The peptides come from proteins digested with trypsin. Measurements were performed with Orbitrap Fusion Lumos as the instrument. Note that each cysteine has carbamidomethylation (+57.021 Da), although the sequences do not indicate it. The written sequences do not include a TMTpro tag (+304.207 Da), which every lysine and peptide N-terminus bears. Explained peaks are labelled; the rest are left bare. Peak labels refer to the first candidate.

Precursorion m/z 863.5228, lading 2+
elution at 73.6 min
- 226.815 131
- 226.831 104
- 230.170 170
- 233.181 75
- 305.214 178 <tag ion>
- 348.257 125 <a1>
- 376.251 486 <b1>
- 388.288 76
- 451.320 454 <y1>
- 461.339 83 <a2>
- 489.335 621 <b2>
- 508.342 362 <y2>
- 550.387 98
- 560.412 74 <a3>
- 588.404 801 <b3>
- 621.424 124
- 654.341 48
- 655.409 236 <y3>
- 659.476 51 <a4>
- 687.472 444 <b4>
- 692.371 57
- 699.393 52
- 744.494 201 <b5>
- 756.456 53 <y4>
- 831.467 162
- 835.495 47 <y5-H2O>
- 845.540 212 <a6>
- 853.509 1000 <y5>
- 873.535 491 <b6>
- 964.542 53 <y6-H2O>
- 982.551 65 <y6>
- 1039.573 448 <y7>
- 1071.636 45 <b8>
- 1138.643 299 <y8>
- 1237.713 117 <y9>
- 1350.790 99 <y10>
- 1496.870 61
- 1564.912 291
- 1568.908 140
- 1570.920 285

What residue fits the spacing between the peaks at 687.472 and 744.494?
The spacing of 57.022 matches glycine (G), whose residue mass is 57.021.

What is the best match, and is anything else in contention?
ALVVGEPTFGK (confidence 99%)

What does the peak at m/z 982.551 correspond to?
At m/z 982.551: y6, corresponding to the last 6 residues (EPTFGK), charge 1+.

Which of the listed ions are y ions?
y1, y2, y3, y4, y5, y6, y7, y8, y9 and y10.

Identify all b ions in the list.
b1, b2, b3, b4, b5, b6 and b8.

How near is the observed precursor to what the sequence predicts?
Calculated m/z 863.5234 implies an error of -0.7 ppm.